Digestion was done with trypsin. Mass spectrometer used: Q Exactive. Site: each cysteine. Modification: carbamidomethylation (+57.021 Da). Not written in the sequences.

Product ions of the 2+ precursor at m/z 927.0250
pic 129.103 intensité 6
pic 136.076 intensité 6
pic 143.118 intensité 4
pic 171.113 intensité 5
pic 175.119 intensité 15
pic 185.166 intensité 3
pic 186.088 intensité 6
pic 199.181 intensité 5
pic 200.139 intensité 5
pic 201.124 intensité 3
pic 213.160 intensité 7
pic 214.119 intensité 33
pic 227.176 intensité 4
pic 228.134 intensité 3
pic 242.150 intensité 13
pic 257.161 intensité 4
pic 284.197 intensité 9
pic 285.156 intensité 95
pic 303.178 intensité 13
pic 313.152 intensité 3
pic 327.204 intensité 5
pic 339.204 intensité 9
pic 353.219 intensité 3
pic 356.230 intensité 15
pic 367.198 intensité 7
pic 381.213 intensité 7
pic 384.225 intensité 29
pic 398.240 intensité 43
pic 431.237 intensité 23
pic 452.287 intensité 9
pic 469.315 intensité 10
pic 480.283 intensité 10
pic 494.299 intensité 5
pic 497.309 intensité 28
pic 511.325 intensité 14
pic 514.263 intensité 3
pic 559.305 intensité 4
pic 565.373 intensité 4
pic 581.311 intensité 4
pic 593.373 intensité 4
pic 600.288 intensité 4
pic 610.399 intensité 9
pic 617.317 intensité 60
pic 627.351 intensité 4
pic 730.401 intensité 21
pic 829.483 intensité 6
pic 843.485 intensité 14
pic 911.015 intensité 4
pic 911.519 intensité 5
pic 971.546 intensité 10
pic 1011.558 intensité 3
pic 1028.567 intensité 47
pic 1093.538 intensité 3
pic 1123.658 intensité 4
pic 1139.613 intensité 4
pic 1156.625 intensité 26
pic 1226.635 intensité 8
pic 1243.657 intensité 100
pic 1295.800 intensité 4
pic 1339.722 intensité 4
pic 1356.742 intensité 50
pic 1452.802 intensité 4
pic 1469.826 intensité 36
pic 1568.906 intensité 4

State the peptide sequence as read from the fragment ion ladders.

The 2+ precursor at m/z 927.0250 corresponds to a neutral mass of 1852.035 Da.

The y ions, taken from the C-terminus, build up from water plus a proton (19.018):
y1 175.119: +156.101 = R
y2 303.178: +128.059 = Q
y3 431.237: +128.059 = Q
y4 617.317: +186.080 = W
y5 730.401: +113.084 = L/I
y6 843.485: +113.084 = L/I
y7 971.546: +128.061 = Q
y8 1028.567: +57.021 = G
y9 1156.625: +128.058 = Q
y10 1243.657: +87.032 = S
y11 1356.742: +113.085 = L/I
y12 1469.826: +113.084 = L/I
y13 1568.906: +99.080 = V
Remaining mass between the last y ion and MH+: 284.14 = perhaps F + H (order unknown)

b ions in order from the N-terminus, measured from a proton (1.007):
b2 214.119: +213.112 = perhaps G + R, or N + V (order unknown)
b3 285.156: +71.037 = A
b4 384.225: +99.069 = V
b5 497.309: +113.084 = L/I
b6 610.399: +113.090 = L/I
b? 1123.658: +513.259 = a stretch of undetermined residues

These singly charged ions give only part of the sequence: [213.112]AVLLSQGQLLWQQR. I and L are not distinguished.

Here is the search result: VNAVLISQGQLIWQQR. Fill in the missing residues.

213.112 Da is VN, whose residues add up to 213.111.
Whole peptide: calculated 1852.032 Da, measured 1852.035.

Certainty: very strong
Annotation: 175.119 y1+ +R | 303.178 y2+ +Q | 431.237 y3+ +Q | 617.317 y4+ +W | 730.401 y5+ +I | 843.485 y6+ +L | 971.546 y7+ +Q | 1028.567 y8+ +G | 1156.625 y9+ +Q | 1243.657 y10+ +S | 1356.742 y11+ +I | 1469.826 y12+ +L | 1568.906 y13+ +V | 214.119 b2+ +VN | 285.156 b3+ +A | 384.225 b4+ +V | 497.309 b5+ +L | 610.399 b6+ +I | 1123.658 b11+ | 600.288 y4-NH3+ | 1226.635 y10-NH3+ | 1339.722 y11-NH3+ | 1452.802 y12-NH3+ | 367.198 b4-NH3+ | 480.283 b5-NH3+ | 257.161 a3+ | 356.230 a4+ | 469.315 a5+ | 143.118 internal AV-CO | 171.113 internal AV | 185.166 internal VL-CO | 186.088 internal NA | 199.181 internal LI-CO | 201.124 internal IS | 213.160 internal VL | 227.176 internal LI | 242.150 internal QL | 284.197 internal AVL | 398.240 internal NAVL